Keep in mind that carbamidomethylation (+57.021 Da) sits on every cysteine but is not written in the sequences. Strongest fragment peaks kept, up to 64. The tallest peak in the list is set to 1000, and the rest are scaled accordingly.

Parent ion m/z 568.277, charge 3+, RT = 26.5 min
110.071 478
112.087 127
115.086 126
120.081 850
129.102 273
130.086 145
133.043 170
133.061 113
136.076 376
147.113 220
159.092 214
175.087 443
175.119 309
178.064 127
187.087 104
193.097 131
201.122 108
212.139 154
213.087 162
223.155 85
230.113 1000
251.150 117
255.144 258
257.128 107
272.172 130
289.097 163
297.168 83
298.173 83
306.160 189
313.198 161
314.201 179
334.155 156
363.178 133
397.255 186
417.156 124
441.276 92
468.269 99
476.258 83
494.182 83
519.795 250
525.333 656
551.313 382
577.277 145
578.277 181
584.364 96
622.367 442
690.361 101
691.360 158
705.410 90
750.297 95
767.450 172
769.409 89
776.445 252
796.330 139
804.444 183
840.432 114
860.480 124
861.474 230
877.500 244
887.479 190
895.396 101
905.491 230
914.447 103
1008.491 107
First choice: FWCQQLAM[+15.9949]PQHIK
Conf.: secure
Alternative assignments: none in contention
PTMs: oxidation on M8
Chemical formula: C77H115N21O19S2
Calculated monoisotopic mass: 1701.8120 Da
Bonds covered: 8 of 12
From protein: E3 ubiquitin-protein ligase Itchy homolog (ITCH, Q96J02)
Protein's organism: Homo sapiens
Observed mass: 1701.809 Da
Order not fixed by the main ion series: F1-W2, P9-Q10, H11-I12
Marked peaks: 110.07: immonium H | 120.08: immonium F | 129.10: y1-18 | 130.09: y1-17 | 133.04: immonium C(cam) | 147.11: y1 | 159.09: immonium W | 306.16: a2 | 334.16: b2 | 363.18: internal-PQH | 397.26: y3 | 417.16: internal-CQQ | 476.26: internal-PQHI | 494.18: b3 | 622.37: y5 | 750.30: b5 | 769.41: y6 | 776.45: y7-64 | 840.43: y7

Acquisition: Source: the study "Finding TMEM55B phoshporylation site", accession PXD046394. The sample under study is from Homo sapiens. GFP-Trap immunoprecipitation from U2OS lysates, SDS-PAGE, and excision of gel bands. Proteins were reduced with TCEP, alkylated with chloroacetamide and digested with chymotrypsin. Analysed by nanoLC on an Orbitrap Fusion Lumos; phosphosites scored with Mascot/ptmRS. The sample: strain: U2OS; material: cells; genotype: TMEM55B wild type-GFP expression (adenovirus); treatment: sodium arsenite; dose: 300 µM; time: 2 h; extract: GFP pull-down, gel band, chymotrypsin digest. The fragmentation method was HCD, and the measurements were made on Orbitrap Fusion Lumos.